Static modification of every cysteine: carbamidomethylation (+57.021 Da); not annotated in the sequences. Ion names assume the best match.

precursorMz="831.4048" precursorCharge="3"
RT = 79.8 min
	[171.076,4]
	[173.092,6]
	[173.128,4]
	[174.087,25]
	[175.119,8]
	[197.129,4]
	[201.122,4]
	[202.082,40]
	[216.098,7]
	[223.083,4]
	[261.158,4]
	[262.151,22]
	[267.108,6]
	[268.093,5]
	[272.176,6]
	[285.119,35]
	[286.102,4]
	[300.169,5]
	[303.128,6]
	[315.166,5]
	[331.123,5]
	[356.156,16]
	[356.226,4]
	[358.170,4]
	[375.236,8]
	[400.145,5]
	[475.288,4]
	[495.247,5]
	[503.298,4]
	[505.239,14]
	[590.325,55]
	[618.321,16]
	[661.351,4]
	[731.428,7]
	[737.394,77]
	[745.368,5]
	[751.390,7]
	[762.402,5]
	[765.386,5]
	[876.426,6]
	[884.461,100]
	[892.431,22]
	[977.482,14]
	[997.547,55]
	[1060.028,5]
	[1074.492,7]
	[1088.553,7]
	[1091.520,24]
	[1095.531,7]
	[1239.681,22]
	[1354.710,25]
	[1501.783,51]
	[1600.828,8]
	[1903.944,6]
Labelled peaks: y1 = 175.12 | y2 = 262.15 | y3 = 375.24 | y4 = 503.30 | y5 = 590.33 | y6 = 737.39 | y7 = 884.46 | y8 = 997.55 | y9 = 1239.68 | y10 = 1354.71 | y11 = 1501.78 | y11 2+ = 751.39 | y12 = 1600.83 | y15 = 1903.94 | y17 2+ = 1060.03 | y18 2+ = 1095.53 | b2 = 202.08 | b3 = 303.13 | b3-H2O = 285.12 | b3-NH3 = 286.10 | b4-H2O = 356.16 | a2 = 174.09 | TA internal = 173.09 | TV-CO internal = 173.13 | TV internal = 201.12 | TN internal = 216.10 | LF internal = 261.16 | TND internal = 331.12 | K[GG]L internal = 356.23 | DK[GG] internal = 358.17 | FDK[GG] internal = 505.24 | FDK[GG]L internal = 618.32
Top hit: NSTATNDSTVFDK[GG]LFFSQLSR
Assignment confidence: 99%
Molecular formula: C108H166N30O38
Calculated monoisotopic mass: 2491.1979 Da
Share of listed intensity explained: 80%
Backbone bonds with an ion: 16 of 20
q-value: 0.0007
Organism: Mus musculus
Neutral mass: 2491.193 Da
Residues the ladder does not order: N1-S2, T5-N6, D7-T9

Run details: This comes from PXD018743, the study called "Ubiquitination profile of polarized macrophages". This sample is of Mus musculus origin. The enzyme used for digestion was trypsin. These are HCD spectra acquired on Q Exactive.